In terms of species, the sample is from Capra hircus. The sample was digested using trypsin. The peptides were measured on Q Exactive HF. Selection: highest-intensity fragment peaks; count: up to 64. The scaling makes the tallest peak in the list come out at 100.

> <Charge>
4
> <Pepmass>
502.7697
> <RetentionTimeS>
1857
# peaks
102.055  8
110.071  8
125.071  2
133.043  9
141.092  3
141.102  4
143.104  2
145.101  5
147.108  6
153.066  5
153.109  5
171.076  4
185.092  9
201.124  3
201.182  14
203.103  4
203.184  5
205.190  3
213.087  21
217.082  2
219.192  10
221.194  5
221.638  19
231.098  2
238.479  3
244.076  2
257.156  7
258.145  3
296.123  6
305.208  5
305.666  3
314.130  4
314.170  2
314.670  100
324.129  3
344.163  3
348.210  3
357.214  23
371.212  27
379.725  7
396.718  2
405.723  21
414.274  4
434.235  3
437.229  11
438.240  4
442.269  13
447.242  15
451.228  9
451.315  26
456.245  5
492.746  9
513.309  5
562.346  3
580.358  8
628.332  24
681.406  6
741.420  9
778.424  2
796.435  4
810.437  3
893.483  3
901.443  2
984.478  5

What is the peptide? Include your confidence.
[+304.2054]-HADIC[+57.0215]TLPDTEK[+304.2054]
Estimated probability: 0.99

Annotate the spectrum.
* 451.315 = y1
* 580.358 = y2
* 681.406 = y3
* 796.435 = y4
* 893.483 = y5
* 447.242 = y5++
* 442.269 = b1
* 221.638 = b1++
* 513.309 = b2
* 257.156 = b2++
* 628.332 = b3
* 314.670 = b3++
* 741.420 = b4
* 371.212 = b4++
* 901.443 = b5
* 451.228 = b5++
* 562.346 = y2-H2O
* 778.424 = y4-H2O
* 438.240 = y5-H2O++
* 305.666 = b3-H2O++
* 984.478 = b6-H2O
* 492.746 = b6-H2O++
* 414.274 = a1
* 185.092 = int(PD-CO)
* 203.103 = int(TE-CO)
* 213.087 = int(PD)
* 217.082 = int(DT)
* 231.098 = int(TE)
* 102.055 = Imm-E
* 110.071 = Imm-H
* 133.043 = Imm-C(cam)
* 305.208 = cleaved tag

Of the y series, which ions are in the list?
y1, y2, y3, y4 and y5.